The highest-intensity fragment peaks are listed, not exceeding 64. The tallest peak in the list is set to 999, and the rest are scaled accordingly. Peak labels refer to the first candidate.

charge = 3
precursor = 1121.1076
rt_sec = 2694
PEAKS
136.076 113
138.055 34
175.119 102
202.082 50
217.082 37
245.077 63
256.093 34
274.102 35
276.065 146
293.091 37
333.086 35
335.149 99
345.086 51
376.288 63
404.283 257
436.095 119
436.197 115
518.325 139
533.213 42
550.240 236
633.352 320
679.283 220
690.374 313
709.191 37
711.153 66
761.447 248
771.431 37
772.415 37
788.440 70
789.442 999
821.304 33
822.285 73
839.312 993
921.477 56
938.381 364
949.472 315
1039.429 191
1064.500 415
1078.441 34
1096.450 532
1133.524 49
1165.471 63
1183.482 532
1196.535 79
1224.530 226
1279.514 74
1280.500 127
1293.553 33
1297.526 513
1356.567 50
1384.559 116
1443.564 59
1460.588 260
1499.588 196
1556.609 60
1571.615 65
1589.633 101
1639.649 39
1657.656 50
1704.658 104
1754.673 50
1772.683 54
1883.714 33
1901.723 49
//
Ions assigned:
175.119  y_1 +R
335.149  y_2 +C(cam)
436.197  y_3 +T
550.240  y_4 +N
679.283  y_5 +E
839.312  y_6 +C(cam)
938.381  y_7 +V
1039.429  y_8 +T
1096.450  y_9 +G
1183.482  y_10 +S
1297.526  y_11 +N
1460.588  y_12 +Y
1589.633  y_13 +E
1704.658  y_14 +D
404.283  b_1 +(tmtpro)-V
518.325  b_2 +N
633.352  b_3 +D
690.374  b_4 +G
789.442  b_5 +V
949.472  b_6 +C(cam)
1064.500  b_7 +D
1224.530  b_8 +C(cam)
1384.559  b_9 +C(cam)
1499.588  b_10 +D
1556.609  b_11 +G
1657.656  b_12 +T
1772.683  b_13 +D
1901.723  b_14 +E
533.213  y_4-NH3
821.304  y_6-H2O
822.285  y_6-NH3
1078.441  y_9-H2O
1165.471  y_10-H2O
1279.514  y_11-H2O
1280.500  y_11-NH3
1443.564  y_12-NH3
1571.615  y_13-H2O
771.431  b_5-H2O
772.415  b_5-NH3
1639.649  b_12-H2O
1754.673  b_13-H2O
1883.714  b_14-H2O
376.288  a_1
761.447  a_5
921.477  a_6
1196.535  a_8
1356.567  a_9
202.082  internal NS
217.082  internal TD
245.077  internal DE
256.093  internal DGT-H2O
274.102  internal DGT
276.065  internal C(cam)D
333.086  internal C(cam)DG
436.095  internal C(cam)DC(cam)
136.076  Imm-Y
Candidate: (tmtpro)-VNDGVC(cam)DC(cam)C(cam)DGTDEYNSGTVC(cam)ENTC(cam)R (confident)
Chemical formula: C122[13C]7H202N38[15N]2O55S5
Error: -0.3 ppm
Explained intensity: 96%
Protein match: Glucosidase 2 subunit beta (Prkcsh, F7EM53)
Species: Rattus norvegicus
Stretches of unproven order: none

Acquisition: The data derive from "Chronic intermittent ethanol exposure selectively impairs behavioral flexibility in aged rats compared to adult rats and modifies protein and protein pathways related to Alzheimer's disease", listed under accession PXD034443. The sample under study is from Rattus norvegicus. Recorded for this sample: material: hippocampus; time: young adult (8 weeks old at start); tmt mix: ethanol gavage and water gavage rats; fraction: 24. The digestion used trypsin. Recorded on Q Exactive HF.